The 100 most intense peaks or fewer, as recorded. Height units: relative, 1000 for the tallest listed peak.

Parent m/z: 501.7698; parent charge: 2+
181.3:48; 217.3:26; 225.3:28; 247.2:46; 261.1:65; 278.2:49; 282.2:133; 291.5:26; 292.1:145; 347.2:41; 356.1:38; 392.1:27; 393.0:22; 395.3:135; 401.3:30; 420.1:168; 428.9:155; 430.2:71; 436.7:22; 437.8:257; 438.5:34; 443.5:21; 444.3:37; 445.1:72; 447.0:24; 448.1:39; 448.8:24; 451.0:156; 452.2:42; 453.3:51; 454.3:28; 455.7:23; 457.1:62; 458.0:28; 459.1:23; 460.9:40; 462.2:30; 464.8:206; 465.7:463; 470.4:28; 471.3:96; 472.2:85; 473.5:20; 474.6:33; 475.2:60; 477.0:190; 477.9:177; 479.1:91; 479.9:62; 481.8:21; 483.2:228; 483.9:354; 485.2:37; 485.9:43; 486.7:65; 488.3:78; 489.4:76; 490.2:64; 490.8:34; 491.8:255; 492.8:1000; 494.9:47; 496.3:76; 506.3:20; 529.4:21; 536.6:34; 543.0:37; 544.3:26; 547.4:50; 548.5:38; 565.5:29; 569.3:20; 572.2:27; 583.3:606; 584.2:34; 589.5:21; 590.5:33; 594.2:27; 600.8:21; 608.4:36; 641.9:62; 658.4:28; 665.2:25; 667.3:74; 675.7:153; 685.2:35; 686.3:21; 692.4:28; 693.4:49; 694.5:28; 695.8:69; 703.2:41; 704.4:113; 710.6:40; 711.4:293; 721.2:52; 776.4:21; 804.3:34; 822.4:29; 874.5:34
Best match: AGYQSTLTR(+6.02), 0.99
Formula: C36[13C]6H69N13O15
Precursor mass error: +1.3 ppm
Explained intensity: 39%
Backbone bonds with an ion: 7 of 8
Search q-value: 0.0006
From protein: Fibrillin-1 (Fbn1, Q61554)
Species: Mus musculus
Residues the ladder does not order: A1-G2
Matched peaks: y2 282.2, y3 395.3, y4 496.3, y5 583.3, y6 711.4, y7 874.5, y7^2+ 437.8, b3 292.1, b4 420.1, b7 721.2, b8 822.4, y7-H2O^2+ 428.9, b5-NH3 490.2, b7-NH3 704.4, prec-H2O^2+ 492.8, y5 iso1 584.2

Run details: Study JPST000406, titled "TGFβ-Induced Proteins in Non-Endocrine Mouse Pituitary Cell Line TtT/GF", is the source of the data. The material is from Mus musculus. Sample details: strain: TtT/GF; material: cultured cells; silac mix: vehicle (light) and TGFβ (heavy); fraction: fraction 22. The proteins underwent trypsin digestion. Recorded on LTQ Orbitrap. MS2 resolution: low (0.5 m/z tolerance).